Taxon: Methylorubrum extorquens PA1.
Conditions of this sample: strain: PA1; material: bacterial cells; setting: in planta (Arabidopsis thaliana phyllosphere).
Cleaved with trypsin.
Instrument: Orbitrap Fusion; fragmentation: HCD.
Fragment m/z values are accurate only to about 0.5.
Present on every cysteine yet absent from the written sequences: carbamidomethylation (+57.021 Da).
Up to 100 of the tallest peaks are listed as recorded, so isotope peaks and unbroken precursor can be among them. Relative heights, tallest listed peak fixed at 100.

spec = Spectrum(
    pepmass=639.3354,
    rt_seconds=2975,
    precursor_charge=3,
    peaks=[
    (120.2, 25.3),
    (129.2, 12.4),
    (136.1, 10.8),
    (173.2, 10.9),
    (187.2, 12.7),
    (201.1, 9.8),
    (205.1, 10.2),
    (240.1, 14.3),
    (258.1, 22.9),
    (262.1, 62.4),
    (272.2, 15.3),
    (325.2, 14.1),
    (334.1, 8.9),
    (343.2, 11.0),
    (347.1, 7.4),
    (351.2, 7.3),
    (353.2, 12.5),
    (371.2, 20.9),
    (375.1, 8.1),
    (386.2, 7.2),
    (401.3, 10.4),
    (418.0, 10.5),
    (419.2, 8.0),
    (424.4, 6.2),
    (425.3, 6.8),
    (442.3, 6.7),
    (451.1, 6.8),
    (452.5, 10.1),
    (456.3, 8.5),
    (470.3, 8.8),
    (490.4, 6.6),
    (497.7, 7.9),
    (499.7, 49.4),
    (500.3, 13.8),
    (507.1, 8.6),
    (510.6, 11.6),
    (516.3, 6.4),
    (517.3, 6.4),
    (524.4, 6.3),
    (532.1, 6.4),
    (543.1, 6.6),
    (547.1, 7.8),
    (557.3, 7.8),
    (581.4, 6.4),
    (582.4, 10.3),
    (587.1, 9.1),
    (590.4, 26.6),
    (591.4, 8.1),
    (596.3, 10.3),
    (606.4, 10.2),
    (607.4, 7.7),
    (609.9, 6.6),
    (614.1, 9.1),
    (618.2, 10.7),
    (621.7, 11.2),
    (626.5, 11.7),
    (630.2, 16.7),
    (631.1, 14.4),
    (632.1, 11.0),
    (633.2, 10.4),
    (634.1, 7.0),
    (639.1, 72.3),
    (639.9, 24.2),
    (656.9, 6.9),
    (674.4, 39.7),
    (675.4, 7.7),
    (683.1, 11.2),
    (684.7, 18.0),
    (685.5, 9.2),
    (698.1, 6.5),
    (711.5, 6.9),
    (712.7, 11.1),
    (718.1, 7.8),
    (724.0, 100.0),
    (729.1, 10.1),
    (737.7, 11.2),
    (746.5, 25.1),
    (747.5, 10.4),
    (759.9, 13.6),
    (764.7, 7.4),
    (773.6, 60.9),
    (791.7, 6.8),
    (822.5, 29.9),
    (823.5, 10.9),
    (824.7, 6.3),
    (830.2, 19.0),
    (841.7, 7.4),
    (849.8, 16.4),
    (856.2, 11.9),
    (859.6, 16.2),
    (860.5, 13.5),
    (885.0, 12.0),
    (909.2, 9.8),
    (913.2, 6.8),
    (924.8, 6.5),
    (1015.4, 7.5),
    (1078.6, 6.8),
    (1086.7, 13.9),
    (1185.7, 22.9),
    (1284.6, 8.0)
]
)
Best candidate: VGTLVVAYDAPEARPDSR (0.99)
Calculated mass: 1914.9799 Da
Explained intensity: 35%
Bonds covered: 11 of 17
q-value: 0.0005
Source protein: Sulfur carrier protein FdhD (fdhD, A0A2N9ANY1)
Residues: 31-48
Precursor neutral mass: 1914.984 Da
Identified fragments: {"136.1": "imm(Y)", "240.1": "b3-H2O", "258.1": "b3", "262.1": "y2", "343.2": "a4", "351.2": "y6++", "353.2": "b4-H2O", "371.2": "b4", "442.3": "a5", "470.3": "b5", "499.7": "y9++", "557.3": "y10++", "606.4": "y17+++", "630.2": "y5", "674.4": "y12++", "724.0": "y13++", "773.6": "y14++", "830.2": "y15++ or y7", "909.2": "y17++", "1086.7": "b11"}